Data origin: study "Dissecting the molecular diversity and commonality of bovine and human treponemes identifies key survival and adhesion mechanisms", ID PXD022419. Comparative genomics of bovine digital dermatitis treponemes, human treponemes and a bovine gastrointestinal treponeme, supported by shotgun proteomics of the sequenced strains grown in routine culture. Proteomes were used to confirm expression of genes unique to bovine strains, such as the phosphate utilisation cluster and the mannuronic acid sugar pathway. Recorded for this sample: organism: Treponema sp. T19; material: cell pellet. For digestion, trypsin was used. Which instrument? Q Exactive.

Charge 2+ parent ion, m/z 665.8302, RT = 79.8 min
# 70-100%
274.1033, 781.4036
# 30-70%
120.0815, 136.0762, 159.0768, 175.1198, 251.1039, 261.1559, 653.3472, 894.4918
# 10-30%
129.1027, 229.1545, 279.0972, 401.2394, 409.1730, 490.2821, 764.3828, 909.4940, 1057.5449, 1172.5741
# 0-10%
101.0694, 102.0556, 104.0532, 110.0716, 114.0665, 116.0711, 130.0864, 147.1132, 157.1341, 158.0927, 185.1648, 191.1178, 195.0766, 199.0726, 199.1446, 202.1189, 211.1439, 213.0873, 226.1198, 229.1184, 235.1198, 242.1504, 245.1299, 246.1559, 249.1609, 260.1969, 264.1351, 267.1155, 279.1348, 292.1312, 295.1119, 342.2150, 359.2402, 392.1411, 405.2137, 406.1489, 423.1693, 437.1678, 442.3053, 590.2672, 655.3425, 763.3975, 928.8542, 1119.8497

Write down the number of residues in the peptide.
11 residues in total.

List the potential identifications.
SADYIQYMLAR - 99%

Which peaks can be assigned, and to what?
175.12 is y(1); 246.16 is y(2); 359.24 is y(3); 490.28 is y(4); 653.35 is y(5); 781.40 is y(6); 894.49 is y(7); 1057.54 is y(8); 1172.57 is y(9); 159.08 is b(2); 274.10 is b(3); 437.17 is b(4); 158.09 is y(1)-NH3; 342.22 is y(3)-NH3; 764.38 is y(6)-NH3; 409.17 is a(4); 242.15 is int IQ; 245.13 is int ML; 251.10 is int DY-CO; 264.14 is int QY-CO; 267.12 is int YM-CO; 279.10 is int DY; 292.13 is int QY; 295.11 is int YM; 405.21 is int YIQ; 423.17 is int QYM; 104.05 is immonium M; 136.08 is immonium Y